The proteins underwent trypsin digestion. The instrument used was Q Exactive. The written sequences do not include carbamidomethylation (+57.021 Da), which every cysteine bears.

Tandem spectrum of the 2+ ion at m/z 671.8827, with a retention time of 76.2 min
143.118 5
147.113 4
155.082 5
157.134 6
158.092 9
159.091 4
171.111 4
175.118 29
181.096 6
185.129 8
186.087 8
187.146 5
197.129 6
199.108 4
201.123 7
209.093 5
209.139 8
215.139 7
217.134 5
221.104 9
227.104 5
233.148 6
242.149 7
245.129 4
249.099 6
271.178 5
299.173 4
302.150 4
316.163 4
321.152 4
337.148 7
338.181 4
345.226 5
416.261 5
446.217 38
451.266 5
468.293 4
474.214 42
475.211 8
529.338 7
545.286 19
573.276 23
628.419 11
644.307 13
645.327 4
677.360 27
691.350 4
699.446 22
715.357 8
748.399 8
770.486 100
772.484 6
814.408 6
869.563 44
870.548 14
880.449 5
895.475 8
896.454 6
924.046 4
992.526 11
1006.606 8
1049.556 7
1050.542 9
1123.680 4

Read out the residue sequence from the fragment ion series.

The precursor ion at m/z 671.8827 carries charge 2+, so its neutral mass is 1341.751 Da.

y ladder (C-terminus first), start = water + proton (19.018):
y1 175.118: +156.100 = R
y3 345.226: +170.108 = a mass that would fit A + V, or G + L/I
y4 416.261: +71.035 = A
y5 529.338: +113.077 = L/I
y6 628.419: +99.081 = V
y7 699.446: +71.027 = A
y8 770.486: +71.040 = A
y9 869.563: +99.077 = V
y10 1006.606: +137.043 = H
Interval from the last y ion to the full peptide (MH+): 336.15 = a gap that this step does not resolve

b series read N-terminus first; origin at a proton (1.007):
b2 209.093: +208.086 = a mass that would fit A + H
b3 337.148: +128.055 = Q
b4 474.214: +137.066 = H
b5 573.276: +99.062 = V
b6 644.307: +71.031 = A
b7 715.357: +71.050 = A
b8 814.408: +99.051 = V

Together the steps give (208.086 Da)QHVAAVLA(170.108 Da)R, with each open stretch written as its mass. Each L may be isoleucine.

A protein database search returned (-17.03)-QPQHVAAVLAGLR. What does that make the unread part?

- (-17.03)-QP: calculated 208.085, observed 208.086
- GL: calculated 170.106, observed 170.108
Whole peptide: calculated 1341.752 Da, measured 1341.751.

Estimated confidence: secure
Annotated peaks:
* 143.118 = VA-CO internal
* 157.134 = LA-CO internal
* 158.092 = y1-NH3
* 171.111 = VA internal
* 175.118 = y1
* 181.096 = a2
* 185.129 = LA internal
* 209.093 = b2
* 242.149 = VAA internal
* 271.178 = y2-NH3
* 337.148 = b3
* 345.226 = y3
* 416.261 = y4
* 446.217 = a4
* 474.214 = b4
* 529.338 = y5
* 573.276 = b5
* 628.419 = y6
* 644.307 = b6
* 699.446 = y7
* 715.357 = b7
* 770.486 = y8
* 814.408 = b8
* 869.563 = y9
* 1006.606 = y10